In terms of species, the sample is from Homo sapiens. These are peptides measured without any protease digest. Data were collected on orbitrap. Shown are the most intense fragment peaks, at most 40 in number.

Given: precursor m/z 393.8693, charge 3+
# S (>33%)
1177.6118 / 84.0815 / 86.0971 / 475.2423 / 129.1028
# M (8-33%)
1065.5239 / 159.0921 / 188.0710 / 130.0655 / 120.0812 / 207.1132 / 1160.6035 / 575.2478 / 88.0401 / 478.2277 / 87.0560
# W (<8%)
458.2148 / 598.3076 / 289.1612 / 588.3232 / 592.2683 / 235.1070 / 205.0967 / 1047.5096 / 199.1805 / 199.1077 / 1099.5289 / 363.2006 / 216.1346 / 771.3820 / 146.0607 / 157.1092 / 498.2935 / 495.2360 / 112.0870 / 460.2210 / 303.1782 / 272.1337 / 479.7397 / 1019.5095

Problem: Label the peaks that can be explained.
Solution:
205.10: y1
475.24: y3
588.32: y4
216.13: b2
363.20: b3
478.23: b4
592.27: b5
458.21: y3-NH3
199.11: b2-NH3
460.22: b4-H2O
575.25: b5-NH3
479.74: b8-NH3++
84.08: K-NH3 immonium
86.10: L/I immonium
87.06: N immonium
88.04: D immonium
112.09: R-NH3 immonium
120.08: F immonium
159.09: W immonium

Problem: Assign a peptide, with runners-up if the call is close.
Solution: KSFDNIRNW
Assignment confidence: 0.99
Runners-up: none found

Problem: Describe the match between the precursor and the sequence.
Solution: Theoretical m/z = 393.8684, thus error = +2.4 ppm.

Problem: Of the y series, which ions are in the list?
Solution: y1, y3 and y4.

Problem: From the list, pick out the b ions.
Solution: b2, b3, b4 and b5.

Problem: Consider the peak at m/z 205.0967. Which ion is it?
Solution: At m/z 205.0967 the ion is y1, which denotes the last residue (W), charge 1+.